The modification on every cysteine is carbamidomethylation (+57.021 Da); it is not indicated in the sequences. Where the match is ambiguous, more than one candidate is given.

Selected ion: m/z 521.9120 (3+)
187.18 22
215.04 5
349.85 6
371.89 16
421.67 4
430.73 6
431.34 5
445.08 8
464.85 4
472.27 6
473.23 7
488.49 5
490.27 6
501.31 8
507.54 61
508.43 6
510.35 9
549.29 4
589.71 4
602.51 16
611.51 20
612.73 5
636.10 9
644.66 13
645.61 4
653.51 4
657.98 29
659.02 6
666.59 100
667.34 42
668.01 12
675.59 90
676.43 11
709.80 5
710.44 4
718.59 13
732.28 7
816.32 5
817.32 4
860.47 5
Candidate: no peptide assigned
Neutral mass: 1562.714 Da

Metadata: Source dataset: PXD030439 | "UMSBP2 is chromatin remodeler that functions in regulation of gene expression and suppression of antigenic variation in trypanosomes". Biological source: Trypanosoma brucei. Conditions of this sample: material: cell lysate; treatment: affinity pull-down with TbUMSBP2 bait; extract: high-salt eluate, SDS-PAGE gel band, tryptic digest. Digest: trypsin. The instrument was LTQ Orbitrap, and the fragmentation method was CID. Fragment m/z values are accurate only to about 0.5.